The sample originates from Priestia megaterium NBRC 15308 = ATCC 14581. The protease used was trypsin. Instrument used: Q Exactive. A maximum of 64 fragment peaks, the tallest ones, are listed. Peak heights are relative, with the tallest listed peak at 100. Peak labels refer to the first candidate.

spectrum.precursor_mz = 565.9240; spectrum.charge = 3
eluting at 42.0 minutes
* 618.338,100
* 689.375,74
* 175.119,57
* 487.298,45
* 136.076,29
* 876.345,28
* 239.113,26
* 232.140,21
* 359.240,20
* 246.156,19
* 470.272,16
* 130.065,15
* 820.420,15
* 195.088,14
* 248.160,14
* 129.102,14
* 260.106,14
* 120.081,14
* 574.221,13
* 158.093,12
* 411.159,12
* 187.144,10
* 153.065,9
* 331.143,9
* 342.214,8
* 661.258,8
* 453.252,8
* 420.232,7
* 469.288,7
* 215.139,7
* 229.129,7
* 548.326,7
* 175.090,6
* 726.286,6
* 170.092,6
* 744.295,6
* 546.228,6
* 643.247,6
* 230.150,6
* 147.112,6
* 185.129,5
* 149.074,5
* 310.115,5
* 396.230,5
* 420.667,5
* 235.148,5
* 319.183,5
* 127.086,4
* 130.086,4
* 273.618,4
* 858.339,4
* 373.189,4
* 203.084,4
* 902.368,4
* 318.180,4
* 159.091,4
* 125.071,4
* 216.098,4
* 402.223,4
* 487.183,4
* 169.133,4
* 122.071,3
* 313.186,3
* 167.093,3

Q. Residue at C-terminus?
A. It is arginine (R).

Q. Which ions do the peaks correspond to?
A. {"175.119": "y(1) +R", "246.156": "y(2) +A", "359.240": "y(3) +L", "487.298": "y(4) +Q", "618.338": "y(5) +M", "689.375": "y(6) +A", "820.420": "y(7) +M", "239.113": "b(2) +TH", "411.159": "b(4) +GD", "574.221": "b(5) +Y", "661.258": "b(6) +S", "876.345": "b(8) +TN", "158.093": "y(1)-17", "229.129": "y(2)-17", "342.214": "y(3)-17", "469.288": "y(4)-18", "470.272": "y(4)-17", "643.247": "b(6)-18", "744.295": "b(7)-18", "858.339": "b(8)-18", "546.228": "a(5)", "167.093": "internal HG-28", "175.090": "internal MA-28", "185.129": "internal LA", "195.088": "internal HG", "203.084": "internal MA", "216.098": "internal TN", "260.106": "internal MQ", "310.115": "internal HGD", "313.186": "internal QLA", "331.143": "internal AMQ", "373.189": "internal MQL", "136.076": "imm. Y"}

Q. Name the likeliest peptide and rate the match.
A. THGDYSTNMAMQLAR
Reliability: 99%
Also possible: -

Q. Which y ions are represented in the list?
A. y1, y2, y3, y4, y5, y6 and y7.

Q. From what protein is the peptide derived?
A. Arginine--tRNA ligase (argS, A0A0B6AMU3), residues 42 to 56.